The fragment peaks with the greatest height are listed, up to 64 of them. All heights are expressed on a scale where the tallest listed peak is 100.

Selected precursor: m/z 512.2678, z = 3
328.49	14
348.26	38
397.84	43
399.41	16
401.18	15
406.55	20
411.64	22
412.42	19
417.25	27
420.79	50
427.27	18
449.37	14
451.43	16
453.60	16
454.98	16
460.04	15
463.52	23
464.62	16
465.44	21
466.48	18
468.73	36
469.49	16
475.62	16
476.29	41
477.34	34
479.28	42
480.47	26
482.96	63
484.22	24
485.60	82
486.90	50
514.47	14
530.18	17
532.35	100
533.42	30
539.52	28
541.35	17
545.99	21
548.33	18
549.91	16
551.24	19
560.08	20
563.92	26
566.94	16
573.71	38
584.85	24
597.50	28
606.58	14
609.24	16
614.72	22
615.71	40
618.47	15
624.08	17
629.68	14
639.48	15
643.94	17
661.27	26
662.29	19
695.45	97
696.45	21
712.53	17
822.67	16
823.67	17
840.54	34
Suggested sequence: VREVLDGAYDLER 98%
Elemental formula: C66H107N19O23 | Calculated monoisotopic mass: 1533.7787 Da | Error: +1.9 ppm | Explained intensity: 27% | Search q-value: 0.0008 | Organism: Haloferax volcanii | Measured neutral mass: 1533.782 Da | Residues whose order the peaks leave open: R2-L5, G7-A8, L11-R13
Explained peaks: [(532.35, "y4"), (695.45, "y5"), (420.79, "b8 2+"), (479.28, "y12 3+"), (840.54, "b8"), (533.42, "y4 iso1"), (597.50, "b5"), (417.25, "y3"), (696.45, "y5 iso1"), (560.08, "b10 2+"), (712.53, "b6")]

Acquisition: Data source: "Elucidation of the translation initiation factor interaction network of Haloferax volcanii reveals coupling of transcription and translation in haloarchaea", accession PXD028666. Derived from Haloferax volcanii. The study maps the protein-protein interaction network of archaeal translation initiation factors and RNA polymerase subunits in Haloferax volcanii. N-terminally His6-tagged baits were overproduced in deletion or wild-type strains, affinity isolated under high salt, and co-isolated proteins identified by LC-MS/MS, with DHFR-overproducing and empty-vector strains as negative controls, in three biological replicates. Sample conditions: material: cytoplasmic extract, nickel affinity eluate; extract: His6-tag co-affinity isolation, tryptic digest. For digestion, trypsin was used. Run on LTQ Orbitrap Velos, fragmented with CID. Fragment tolerance: 0.5 m/z.